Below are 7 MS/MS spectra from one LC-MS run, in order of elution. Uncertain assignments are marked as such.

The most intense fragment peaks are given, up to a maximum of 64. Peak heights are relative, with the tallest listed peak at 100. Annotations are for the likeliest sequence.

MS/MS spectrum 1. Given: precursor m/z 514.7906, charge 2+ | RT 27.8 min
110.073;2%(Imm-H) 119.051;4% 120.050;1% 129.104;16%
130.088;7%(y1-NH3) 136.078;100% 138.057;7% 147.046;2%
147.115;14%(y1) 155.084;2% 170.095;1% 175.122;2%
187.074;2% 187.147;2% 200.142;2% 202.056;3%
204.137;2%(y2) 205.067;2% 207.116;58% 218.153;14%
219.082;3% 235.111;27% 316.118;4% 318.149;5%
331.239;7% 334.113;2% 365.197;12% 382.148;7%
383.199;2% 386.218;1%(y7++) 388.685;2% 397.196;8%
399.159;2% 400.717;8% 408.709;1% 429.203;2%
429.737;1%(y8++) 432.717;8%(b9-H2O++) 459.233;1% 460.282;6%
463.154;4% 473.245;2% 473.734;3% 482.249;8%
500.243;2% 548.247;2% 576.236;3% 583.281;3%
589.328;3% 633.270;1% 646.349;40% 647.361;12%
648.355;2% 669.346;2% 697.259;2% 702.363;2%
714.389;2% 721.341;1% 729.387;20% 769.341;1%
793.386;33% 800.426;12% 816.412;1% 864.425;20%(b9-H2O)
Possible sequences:
* LGSHVAM[+15.9949]IGK, 55%
* NLATKHESK as its M+1 isotope, 5%

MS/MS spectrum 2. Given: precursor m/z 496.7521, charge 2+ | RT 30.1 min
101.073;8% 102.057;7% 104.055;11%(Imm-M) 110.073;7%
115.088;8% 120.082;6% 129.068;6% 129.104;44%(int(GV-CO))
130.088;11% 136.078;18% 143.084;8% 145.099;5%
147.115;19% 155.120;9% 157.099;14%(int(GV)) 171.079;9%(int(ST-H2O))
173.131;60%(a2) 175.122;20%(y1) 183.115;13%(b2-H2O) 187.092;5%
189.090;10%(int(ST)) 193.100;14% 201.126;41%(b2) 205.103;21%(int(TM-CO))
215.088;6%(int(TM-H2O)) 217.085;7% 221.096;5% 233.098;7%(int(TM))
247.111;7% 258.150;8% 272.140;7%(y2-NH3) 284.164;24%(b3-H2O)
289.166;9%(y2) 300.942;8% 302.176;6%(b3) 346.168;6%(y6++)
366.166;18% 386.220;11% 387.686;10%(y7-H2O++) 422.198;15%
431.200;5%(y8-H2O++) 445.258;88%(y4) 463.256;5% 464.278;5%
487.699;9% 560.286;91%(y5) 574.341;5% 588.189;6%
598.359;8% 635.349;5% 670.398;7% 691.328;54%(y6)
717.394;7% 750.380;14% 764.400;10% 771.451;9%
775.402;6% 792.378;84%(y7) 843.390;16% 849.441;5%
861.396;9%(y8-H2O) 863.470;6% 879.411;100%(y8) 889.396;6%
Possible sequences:
* ISTMDGVNR, 99%
PTMs: none

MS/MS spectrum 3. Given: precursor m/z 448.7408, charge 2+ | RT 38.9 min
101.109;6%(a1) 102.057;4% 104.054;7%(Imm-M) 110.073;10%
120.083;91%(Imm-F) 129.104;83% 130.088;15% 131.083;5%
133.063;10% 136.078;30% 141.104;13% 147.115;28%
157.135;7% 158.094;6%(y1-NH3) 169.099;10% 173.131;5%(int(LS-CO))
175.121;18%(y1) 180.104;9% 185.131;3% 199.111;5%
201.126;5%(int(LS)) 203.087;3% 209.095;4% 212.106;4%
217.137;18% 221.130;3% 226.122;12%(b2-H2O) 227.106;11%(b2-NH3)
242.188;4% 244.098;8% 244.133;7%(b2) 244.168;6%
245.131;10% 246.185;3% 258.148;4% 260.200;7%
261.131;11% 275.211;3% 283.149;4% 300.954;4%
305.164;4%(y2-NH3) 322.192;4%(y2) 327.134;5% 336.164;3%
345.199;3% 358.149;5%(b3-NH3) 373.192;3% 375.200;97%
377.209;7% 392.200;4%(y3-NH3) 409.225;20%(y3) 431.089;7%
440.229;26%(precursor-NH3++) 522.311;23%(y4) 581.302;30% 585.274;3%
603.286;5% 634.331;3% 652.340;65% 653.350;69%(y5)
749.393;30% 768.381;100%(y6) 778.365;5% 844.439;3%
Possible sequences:
* KDMLSFR, 99%
PTMs: none
Probably co-isolated: FPAGFTEK [z=2] - y1 (147.12), b2 (245.13), b4 (373.19), y3 (377.21), y5 (581.30), y6 (652.34), y7 (749.39)

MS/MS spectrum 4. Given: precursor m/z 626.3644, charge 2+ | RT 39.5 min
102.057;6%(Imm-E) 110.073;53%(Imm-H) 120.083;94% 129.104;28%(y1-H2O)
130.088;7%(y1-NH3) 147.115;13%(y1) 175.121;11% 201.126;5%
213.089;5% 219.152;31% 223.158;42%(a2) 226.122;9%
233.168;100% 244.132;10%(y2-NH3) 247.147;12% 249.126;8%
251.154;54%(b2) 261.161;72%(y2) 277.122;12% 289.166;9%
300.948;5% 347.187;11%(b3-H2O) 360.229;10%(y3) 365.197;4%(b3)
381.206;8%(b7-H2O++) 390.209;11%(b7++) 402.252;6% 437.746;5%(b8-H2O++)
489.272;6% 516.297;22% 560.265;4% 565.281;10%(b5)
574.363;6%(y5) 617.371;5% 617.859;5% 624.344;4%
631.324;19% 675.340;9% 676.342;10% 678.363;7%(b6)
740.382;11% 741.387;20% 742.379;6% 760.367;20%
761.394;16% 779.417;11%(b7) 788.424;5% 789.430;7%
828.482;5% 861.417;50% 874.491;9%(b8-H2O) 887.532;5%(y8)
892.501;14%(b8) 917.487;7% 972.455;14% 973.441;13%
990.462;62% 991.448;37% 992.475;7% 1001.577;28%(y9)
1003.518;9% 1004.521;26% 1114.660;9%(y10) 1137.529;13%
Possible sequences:
* HLNAEITLVNK, 99%
PTMs: none
Probably co-isolated: LFETEDNLNR [z=2] - y1 (175.12), y2 (289.17), y3 (402.25), y4 (516.30), y5 (631.32), y6 (760.37), y7 (861.42), y8 (990.46), y9 (1137.53)

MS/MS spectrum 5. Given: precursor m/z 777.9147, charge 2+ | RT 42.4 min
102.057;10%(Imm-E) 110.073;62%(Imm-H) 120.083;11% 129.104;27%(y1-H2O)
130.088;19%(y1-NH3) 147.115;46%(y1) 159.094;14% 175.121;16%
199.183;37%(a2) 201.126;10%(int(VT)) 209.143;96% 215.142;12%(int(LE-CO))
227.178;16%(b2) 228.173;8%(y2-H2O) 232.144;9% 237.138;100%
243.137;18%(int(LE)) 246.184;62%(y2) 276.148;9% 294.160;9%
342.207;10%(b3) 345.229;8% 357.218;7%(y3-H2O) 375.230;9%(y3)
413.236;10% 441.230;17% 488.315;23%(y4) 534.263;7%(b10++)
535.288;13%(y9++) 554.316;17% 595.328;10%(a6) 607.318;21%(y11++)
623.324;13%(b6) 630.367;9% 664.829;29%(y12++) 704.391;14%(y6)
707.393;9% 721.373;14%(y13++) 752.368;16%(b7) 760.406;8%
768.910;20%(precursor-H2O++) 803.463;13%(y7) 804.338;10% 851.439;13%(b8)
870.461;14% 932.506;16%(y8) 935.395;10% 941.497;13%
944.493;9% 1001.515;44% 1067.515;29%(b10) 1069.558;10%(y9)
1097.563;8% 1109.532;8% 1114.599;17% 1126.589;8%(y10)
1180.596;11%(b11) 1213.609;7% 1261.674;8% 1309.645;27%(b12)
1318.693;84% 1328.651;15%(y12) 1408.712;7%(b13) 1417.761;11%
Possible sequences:
* LLDSGHEVTDLEVK, 99%
PTMs: none
Probably co-isolated: HVGFIGGQEGEVIGR [z=2] - y1 (175.12), y2 (232.14), b2 (237.14), b3 (294.16), y3 (345.23), b4 (441.23), b5 (554.32), y6 (630.37), y9 (944.49), y10 (1001.52), y11 (1114.60), y12 (1261.67), y13 (1318.69), y14 (1417.76)

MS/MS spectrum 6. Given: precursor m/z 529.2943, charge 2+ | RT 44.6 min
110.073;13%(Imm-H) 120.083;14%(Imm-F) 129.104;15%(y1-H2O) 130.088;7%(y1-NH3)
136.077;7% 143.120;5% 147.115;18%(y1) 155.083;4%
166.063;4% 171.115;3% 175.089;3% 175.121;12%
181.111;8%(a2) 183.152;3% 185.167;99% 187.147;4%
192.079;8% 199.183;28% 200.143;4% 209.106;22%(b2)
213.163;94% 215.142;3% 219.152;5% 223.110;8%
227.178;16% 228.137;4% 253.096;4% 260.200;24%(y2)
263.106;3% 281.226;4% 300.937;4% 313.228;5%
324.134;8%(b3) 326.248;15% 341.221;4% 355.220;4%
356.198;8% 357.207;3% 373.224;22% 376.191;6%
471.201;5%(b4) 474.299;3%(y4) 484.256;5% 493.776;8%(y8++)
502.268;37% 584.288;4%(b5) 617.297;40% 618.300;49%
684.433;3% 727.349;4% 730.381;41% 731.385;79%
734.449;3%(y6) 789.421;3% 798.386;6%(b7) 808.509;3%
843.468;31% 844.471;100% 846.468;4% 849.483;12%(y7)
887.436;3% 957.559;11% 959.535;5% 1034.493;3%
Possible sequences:
* AHDFIVDLK, 99%
PTMs: none

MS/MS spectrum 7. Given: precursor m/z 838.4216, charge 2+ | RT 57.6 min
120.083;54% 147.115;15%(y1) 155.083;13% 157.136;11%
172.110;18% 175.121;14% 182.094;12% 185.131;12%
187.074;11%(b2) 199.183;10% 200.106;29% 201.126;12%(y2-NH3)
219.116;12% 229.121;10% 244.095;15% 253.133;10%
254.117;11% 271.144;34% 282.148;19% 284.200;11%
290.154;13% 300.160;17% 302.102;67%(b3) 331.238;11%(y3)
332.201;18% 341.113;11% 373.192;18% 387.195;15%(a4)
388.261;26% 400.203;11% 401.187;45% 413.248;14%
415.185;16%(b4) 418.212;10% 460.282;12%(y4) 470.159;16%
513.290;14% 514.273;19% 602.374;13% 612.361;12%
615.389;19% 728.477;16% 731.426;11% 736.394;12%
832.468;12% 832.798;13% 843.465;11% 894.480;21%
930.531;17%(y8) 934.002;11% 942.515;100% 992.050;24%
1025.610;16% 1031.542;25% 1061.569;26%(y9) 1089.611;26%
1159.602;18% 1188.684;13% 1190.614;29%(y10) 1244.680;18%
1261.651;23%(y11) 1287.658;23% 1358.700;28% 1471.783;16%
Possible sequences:
* ADDLAEMDLEIELAK, 99%
PTMs: none

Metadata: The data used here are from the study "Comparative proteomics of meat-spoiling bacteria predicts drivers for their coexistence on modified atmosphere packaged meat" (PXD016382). Sample conditions: material: bacterial cells; medium: meat simulation medium; time: exponential growth phase. Peptides were produced with trypsin as the protease. Fragment spectra were generated by HCD and measured on Q Exactive HF-X.